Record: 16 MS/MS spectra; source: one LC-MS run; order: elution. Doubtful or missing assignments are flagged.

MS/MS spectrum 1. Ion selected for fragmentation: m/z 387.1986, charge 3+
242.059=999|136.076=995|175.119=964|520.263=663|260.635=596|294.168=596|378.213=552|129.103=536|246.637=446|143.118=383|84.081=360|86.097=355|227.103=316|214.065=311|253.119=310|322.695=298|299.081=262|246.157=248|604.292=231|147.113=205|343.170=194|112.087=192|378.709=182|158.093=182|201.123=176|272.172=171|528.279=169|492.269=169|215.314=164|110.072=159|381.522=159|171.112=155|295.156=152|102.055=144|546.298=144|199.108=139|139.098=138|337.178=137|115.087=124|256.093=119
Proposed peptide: RGELDREER
Estimated probability: 90%
Formula: C45H78N18O18
Explained intensity: 18%
Bond coverage: 3 of 8
Protein's organism: Ectocarpus siliculosus
Residues the ladder does not order: R1-E3, L4-D5, R6-E8
Marked peaks: 86.097 imm(L/I) | 102.055 imm(E) | 112.087 imm(R-NH3) | 158.093 y1-NH3 | 175.119 y1 | 295.156 y4++ | 343.170 b3 | 381.522 precursor-NH3+++

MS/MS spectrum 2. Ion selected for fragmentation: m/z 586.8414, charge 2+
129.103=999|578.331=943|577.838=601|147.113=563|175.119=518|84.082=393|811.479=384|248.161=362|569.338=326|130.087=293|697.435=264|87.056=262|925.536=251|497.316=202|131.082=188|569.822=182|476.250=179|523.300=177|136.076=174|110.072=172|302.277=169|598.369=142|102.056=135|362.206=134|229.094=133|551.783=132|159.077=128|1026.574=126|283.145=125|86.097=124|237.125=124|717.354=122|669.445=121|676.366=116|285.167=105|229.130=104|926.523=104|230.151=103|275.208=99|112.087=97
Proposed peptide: QRIVTVNNTK
Estimated probability: 99%
Formula: C49H89N17O16
Explained intensity: 70%
Bond coverage: 7 of 9
Protein's organism: Ectocarpus siliculosus
Residues the ladder does not order: Q1-R2, I3-V4
Marked peaks: 84.082 imm(K-NH3) | 86.097 imm(L/I) | 87.056 imm(N) | 112.087 imm(R-NH3) | 129.103 y1-H2O | 130.087 y1-NH3 | 147.113 y1 | 229.094 int. NN | 230.151 y2-H2O | 248.161 y2 | 285.167 b2 | 362.206 y3 | 476.250 y4 | 497.316 b4 | 577.838 precursor-H2O++ | 578.331 precursor-NH3++ | 598.369 b5 | 669.445 a6 | 676.366 y6 | 697.435 b6 | 811.479 b7 | 925.536 b8 | 1026.574 b9

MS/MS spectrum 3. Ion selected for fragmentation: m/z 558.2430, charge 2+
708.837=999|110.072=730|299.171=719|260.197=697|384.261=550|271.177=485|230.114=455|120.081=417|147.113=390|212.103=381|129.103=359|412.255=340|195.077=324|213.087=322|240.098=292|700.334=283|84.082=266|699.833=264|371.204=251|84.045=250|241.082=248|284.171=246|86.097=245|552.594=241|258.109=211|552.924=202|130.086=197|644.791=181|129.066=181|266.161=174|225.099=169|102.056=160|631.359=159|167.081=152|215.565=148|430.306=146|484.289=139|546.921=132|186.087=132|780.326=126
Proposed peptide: TSFGTEGC[+57.0215]TR
Estimated probability: 60%
Marked peaks: 84.045 imm(E-H2O) | 102.056 imm(E) | 120.081 imm(F) | 780.326 y7

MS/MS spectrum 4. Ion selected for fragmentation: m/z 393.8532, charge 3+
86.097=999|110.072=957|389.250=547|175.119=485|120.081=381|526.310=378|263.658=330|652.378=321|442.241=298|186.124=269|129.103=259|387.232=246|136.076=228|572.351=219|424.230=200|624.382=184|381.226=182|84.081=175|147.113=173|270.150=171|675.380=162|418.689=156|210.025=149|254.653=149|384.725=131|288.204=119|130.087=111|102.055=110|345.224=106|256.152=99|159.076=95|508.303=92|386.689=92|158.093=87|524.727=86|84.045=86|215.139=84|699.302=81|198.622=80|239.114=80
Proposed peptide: IETHDYM[+15.9949]VR
Estimated probability: 90%
Formula: C50H78N14O17S
Explained intensity: 38%
Bond coverage: 3 of 8
Protein's organism: Ectocarpus siliculosus
Residues the ladder does not order: I1-T3, D5-V8
Marked peaks: 84.045 imm(E-H2O) | 86.097 imm(L/I) | 102.055 imm(E) | 110.072 imm(H) | 136.076 imm(Y) | 158.093 y1-NH3 | 175.119 y1 | 215.139 a2 | 386.689 y6-CH4SO++ | 418.689 y6++ | 524.727 y8-H2O++ | 699.302 y5
Probably mixed in: EGRVPLHTLR, 3+, precursor 393.23. Ions: 288.204 y2 | 389.250 y3 | 442.241 b4 | 526.310 y4 | 652.378 b6

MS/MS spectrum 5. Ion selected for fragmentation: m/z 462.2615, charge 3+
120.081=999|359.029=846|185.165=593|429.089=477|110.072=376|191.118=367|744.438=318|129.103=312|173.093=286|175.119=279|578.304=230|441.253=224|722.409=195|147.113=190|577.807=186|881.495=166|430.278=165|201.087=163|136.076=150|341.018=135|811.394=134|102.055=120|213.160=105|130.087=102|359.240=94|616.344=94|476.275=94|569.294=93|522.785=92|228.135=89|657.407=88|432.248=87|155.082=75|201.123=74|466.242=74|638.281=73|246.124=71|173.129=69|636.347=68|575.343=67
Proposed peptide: LVQYHSNIAAIR
Estimated probability: 99%
Formula: C62H101N19O17
Explained intensity: 38%
Bond coverage: 9 of 11
Protein's organism: Ectocarpus siliculosus
Residues the ladder does not order: N7-I8, A10-I11
Marked peaks: 110.072 imm(H) | 136.076 imm(Y) | 175.119 y1 | 185.165 a2 | 213.160 b2 | 359.240 y3 | 430.278 y4 | 432.248 y8-H2O++ | 441.253 y8++ | 522.785 y9++ | 577.807 y10-H2O++ | 578.304 y10-NH3++ | 636.347 y11++ | 657.407 y6 | 744.438 y7 | 881.495 y8

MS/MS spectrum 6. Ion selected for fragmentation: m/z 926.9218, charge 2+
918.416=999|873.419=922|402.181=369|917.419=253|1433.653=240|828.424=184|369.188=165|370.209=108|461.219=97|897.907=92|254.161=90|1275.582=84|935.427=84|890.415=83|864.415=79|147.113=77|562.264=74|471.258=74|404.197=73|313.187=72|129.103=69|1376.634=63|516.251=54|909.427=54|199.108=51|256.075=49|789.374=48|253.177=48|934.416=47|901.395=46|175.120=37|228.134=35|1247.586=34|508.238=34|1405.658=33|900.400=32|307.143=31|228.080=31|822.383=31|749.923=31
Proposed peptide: AAVQEM[+15.9949]GEDADELAM[+15.9949]LK
Estimated probability: 60%
Marked peaks: 129.103 y1-H2O | 147.113 y1 | 370.209 b4 | 918.416 precursor-NH3++

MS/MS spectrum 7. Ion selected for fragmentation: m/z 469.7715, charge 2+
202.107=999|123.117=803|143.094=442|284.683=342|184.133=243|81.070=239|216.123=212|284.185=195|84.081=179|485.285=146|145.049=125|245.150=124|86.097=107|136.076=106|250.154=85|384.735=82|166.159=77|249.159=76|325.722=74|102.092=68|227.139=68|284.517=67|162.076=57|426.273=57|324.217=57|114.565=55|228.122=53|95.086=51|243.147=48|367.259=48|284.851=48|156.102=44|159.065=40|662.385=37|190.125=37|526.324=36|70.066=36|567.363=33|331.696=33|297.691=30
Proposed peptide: IYPFSIAK
Estimated probability: 60%
Marked peaks: 70.066 imm(P) | 84.081 imm(K-NH3) | 86.097 imm(L/I) | 136.076 imm(Y) | 249.159 a2 | 331.696 y6++ | 662.385 y6

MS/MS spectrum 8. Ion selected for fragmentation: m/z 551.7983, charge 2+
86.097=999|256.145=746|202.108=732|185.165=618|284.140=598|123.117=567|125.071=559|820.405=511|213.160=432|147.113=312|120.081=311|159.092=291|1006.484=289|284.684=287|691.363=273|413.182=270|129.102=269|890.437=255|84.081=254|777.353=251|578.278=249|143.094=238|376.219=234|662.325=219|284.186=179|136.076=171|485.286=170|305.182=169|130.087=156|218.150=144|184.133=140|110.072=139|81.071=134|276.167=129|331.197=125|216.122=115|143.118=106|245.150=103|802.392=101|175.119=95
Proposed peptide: VLIDWAETR
Estimated probability: 99%
Formula: C50H79N13O15
Explained intensity: 28%
Bond coverage: 5 of 8
Protein's organism: Ectocarpus siliculosus
Residues the ladder does not order: V1-L2, W5-E7
Marked peaks: 86.097 imm(L/I) | 159.092 imm(W) | 175.119 y1 | 185.165 a2 | 213.160 b2 | 276.167 y2 | 662.325 y5 | 777.353 y6 | 890.437 y7

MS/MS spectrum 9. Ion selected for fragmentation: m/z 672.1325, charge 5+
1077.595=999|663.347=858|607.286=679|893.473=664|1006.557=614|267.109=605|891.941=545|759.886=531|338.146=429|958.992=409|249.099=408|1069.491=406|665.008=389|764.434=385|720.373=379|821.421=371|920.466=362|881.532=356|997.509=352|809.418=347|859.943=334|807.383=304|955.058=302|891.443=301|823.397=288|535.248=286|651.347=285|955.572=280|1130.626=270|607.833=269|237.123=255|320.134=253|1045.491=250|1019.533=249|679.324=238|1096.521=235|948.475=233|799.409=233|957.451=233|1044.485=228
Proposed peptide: TSDGKPPNSLAQDEPTTVDEALAVIQHTHER
Estimated probability: 90%
Formula: C141H226N42O53
Explained intensity: 18%
Bond coverage: 8 of 30
Protein's organism: Ectocarpus siliculosus
Residues the ladder does not order: T1-E14, P15-T16, D19-A23, H27-R31
Marked peaks: 679.324 y5 | 759.886 y13++ | 807.383 y6 | 809.418 y14++ | 859.943 y15++ | 920.466 y7 | 958.992 y17++ | 1019.533 y8

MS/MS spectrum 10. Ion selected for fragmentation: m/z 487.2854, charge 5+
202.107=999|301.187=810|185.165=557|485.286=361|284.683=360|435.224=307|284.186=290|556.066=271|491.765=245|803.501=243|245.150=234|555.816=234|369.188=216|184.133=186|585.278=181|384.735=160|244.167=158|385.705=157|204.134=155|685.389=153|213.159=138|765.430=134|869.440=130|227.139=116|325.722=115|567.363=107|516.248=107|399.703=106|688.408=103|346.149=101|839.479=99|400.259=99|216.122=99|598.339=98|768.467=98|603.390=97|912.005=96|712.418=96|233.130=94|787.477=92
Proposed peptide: VLPHRYPFALVDKVLHFVPGK
Estimated probability: 60%
Marked peaks: 185.165 a2 | 204.134 y2 | 213.159 b2 | 301.187 y3 | 400.259 y4

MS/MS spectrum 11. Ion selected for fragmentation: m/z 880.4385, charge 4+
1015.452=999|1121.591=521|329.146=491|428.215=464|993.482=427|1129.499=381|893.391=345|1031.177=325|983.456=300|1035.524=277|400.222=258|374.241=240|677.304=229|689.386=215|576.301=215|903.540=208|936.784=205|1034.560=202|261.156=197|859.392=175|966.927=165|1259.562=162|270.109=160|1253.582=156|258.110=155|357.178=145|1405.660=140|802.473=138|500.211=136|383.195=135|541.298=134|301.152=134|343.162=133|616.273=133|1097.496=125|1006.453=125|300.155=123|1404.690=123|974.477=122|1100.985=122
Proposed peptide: AGAEVIGISSDADHTEFVKENNLSMTLLSDIGGK
Estimated probability: 90%
Formula: C150H244N40O55S
Explained intensity: 53%
Bond coverage: 12 of 33
Protein's organism: Ectocarpus siliculosus
Residues the ladder does not order: A1-E4, S9-L23, M25-T26, S29-D30, G32-K34
Marked peaks: 258.110 int. GAE | 261.156 y3 | 300.155 int. AEV | 301.152 a4 | 329.146 b4 | 343.162 int. DIGG | 357.178 int. GAEV | 374.241 y4 | 400.222 a5 | 428.215 b5 | 541.298 b6 | 576.301 y6 | 689.386 y7 | 802.473 y8 | 936.784 y26+++ | 974.477 y27+++ | 993.482 y28+++ | 1031.177 y29+++ | 1034.560 y10 | 1121.591 y11 | 1404.690 y26++

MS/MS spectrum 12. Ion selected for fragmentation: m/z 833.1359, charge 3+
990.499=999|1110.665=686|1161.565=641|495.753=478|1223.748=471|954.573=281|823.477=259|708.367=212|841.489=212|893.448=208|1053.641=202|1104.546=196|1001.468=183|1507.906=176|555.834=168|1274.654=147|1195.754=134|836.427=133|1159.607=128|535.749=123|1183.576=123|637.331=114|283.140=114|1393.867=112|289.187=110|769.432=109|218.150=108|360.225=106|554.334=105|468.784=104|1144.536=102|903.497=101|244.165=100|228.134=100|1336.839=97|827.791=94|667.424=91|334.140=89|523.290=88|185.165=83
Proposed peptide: GRIINISSIVGLIGNPGQANYAAAK
Estimated probability: 99%
Formula: C110H185N33O33
Explained intensity: 85%
Bond coverage: 17 of 24
Protein's organism: Ectocarpus siliculosus
Residues the ladder does not order: G1-I6, A24-K25
Marked peaks: 218.150 y2 | 228.134 int. IN | 283.140 int. PGQ | 289.187 y3 | 360.225 y4 | 468.784 b9-H2O++ | 495.753 y10++ | 523.290 y5 | 555.834 b11++ | 637.331 y6 | 667.424 b6 | 708.367 y7 | 823.477 b8-H2O | 836.427 y8 | 841.489 b8 | 893.448 y9 | 954.573 b9 | 990.499 y10 | 1053.641 b10 | 1104.546 y11 | 1110.665 b11 | 1144.536 y12-NH3 | 1161.565 y12 | 1195.754 a12 | 1223.748 b12 | 1274.654 y13 | 1336.839 b13 | 1393.867 b14 | 1507.906 b15

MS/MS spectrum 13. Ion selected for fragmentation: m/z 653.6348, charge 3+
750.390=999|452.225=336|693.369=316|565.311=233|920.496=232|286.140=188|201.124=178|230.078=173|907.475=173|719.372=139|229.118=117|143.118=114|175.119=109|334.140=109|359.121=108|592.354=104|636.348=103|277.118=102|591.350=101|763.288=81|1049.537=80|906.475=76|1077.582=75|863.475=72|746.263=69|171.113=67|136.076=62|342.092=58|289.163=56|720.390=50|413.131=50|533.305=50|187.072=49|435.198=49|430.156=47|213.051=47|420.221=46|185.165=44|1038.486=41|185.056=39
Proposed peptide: DNEAEGFFEGLGGAIYNR
Estimated probability: 99%
Formula: C86H123N23O30
Explained intensity: 72%
Bond coverage: 14 of 17
Protein's organism: Ectocarpus siliculosus
Residues the ladder does not order: D1-N2, E5-F7
Marked peaks: 136.076 imm(Y) | 143.118 int. GL-CO | 171.113 int. GL | 175.119 y1 | 187.072 int. EG | 213.051 b2-NH3 | 230.078 b2 | 277.118 int. FE | 289.163 y2 | 334.140 int. EGF | 342.092 b3-NH3 | 359.121 b3 | 413.131 b4-NH3 | 430.156 b4 | 435.198 y3-NH3 | 452.225 y3 | 565.311 y4 | 636.348 y5 | 693.369 y6 | 746.263 b7-NH3 | 750.390 y7 | 763.288 b7 | 863.475 y8 | 920.496 y9 | 1049.537 y10
Probably mixed in: DLGIWEPFTVK, 2+, precursor 652.85. Ions: 229.118 b2 | 286.140 b3 | 591.350 y5 | 720.390 y6 | 906.475 y7

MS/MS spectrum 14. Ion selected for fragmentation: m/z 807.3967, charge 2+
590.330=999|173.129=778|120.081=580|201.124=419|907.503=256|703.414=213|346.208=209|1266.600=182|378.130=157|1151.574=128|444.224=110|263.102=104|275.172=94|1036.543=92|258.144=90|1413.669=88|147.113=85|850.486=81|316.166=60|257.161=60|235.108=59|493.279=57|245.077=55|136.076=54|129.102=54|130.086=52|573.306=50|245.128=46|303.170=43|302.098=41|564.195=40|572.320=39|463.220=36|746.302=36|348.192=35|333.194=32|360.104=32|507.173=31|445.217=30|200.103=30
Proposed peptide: SLFDDEGFLPFAQK
Estimated probability: 99%
Formula: C76H108N16O23
Explained intensity: 96%
Bond coverage: 12 of 13
Protein's organism: Ectocarpus siliculosus
Residues the ladder does not order: S1-L2
Marked peaks: 120.081 imm(F) | 129.102 y1-H2O | 130.086 y1-NH3 | 147.113 y1 | 173.129 a2 | 200.103 int. AQ | 201.124 b2 | 235.108 int. FD-CO | 245.077 int. DE | 245.128 int. PF | 257.161 y2-H2O | 258.144 y2-NH3 | 263.102 int. FD | 275.172 y2 | 302.098 int. DEG | 316.166 int. PFA | 346.208 y3 | 348.192 b3 | 360.104 int. DDE | 378.130 int. FDD | 444.224 int. PFAQ | 463.220 b4 | 493.279 y4 | 507.173 int. FDDE | 573.306 y5-NH3 | 590.330 y5 | 703.414 y6 | 746.302 b7-H2O | 850.486 y7 | 907.503 y8 | 1036.543 y9 | 1151.574 y10 | 1266.600 y11 | 1413.669 y12

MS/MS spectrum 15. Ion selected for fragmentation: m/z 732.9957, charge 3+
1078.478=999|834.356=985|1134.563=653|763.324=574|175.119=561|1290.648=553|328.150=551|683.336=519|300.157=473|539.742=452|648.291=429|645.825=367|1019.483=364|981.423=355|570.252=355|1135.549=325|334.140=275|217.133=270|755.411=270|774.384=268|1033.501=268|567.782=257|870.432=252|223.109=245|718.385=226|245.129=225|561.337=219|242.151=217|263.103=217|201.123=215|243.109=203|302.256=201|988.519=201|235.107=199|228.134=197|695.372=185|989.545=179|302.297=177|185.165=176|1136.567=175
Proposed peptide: [+42.0106]-GDIQNLSSFDPFADSQEER
Estimated probability: 99%
Formula: C93H137N25O37
Explained intensity: 60%
Bond coverage: 9 of 18
Protein's organism: Ectocarpus siliculosus
Residues the ladder does not order: G1-I3, Q4-N5, S7-D10, S15-E18
Marked peaks: 175.119 y1 | 201.123 int. LS | 217.133 int. PF-CO | 228.134 int. NL | 235.107 int. SF | 242.151 int. IQ | 243.109 int. QN | 245.129 int. PF | 263.103 int. FD | 300.157 a3 | 328.150 b3 | 334.140 int. FAD | 539.742 y9++ | 570.252 b5 | 648.291 y5 | 683.336 b6 | 763.324 y6 | 834.356 y7 | 981.423 y8 | 1078.478 y9
Probably mixed in: YSQGNVSAVGVTYDGHTALTR, 3+, precursor 732.69. Ions: 561.337 y5 | 755.411 y7 | 1033.501 y9 | 1290.648 y12

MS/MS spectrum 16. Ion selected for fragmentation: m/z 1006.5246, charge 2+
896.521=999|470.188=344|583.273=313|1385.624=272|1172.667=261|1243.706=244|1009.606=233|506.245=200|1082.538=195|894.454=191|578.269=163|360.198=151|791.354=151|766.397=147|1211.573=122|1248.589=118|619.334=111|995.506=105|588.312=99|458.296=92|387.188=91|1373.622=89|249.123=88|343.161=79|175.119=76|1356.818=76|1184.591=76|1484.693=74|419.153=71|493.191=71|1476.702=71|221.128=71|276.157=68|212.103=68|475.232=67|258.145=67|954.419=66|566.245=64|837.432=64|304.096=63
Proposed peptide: TFEDYLAYLPPLEIATR
Estimated probability: 90%
Formula: C95H142N20O28
Explained intensity: 34%
Bond coverage: 7 of 16
Protein's organism: Ectocarpus siliculosus
Residues the ladder does not order: T1-F2, E3-D4, Y5-L6, P10-T16
Marked peaks: 175.119 y1 | 221.128 a2 | 249.123 b2 | 493.191 b4 | 896.521 y8 | 1009.606 y9 | 1172.667 y10 | 1243.706 y11
Probably mixed in: YDGTVEVDGM[+15.9949]DLILDGQR, 2+, precursor 1006.47. Ions: 360.198 y3 | 588.312 y5 | 1248.589 y11 | 1476.702 y13

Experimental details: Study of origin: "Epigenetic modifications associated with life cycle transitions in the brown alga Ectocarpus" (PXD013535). This one is from Ectocarpus siliculosus. The study surveys histone post-translational modifications in the brown alga Ectocarpus by mass spectrometry of gel-purified histones. It combines this census with ChIP-seq and RNA-seq of sporophyte and gametophyte generations to relate histone marks to generation-biased gene expression. The deposited runs are identification runs. Experimental condition: strain: Ec32; material: histones from isolated nuclei; extract: acid-extracted histones, SDS-PAGE gel band, protease digest. The peptides come from proteins digested with trypsin. The spectra come from Q Exactive HF-X, and fragmentation was by HCD.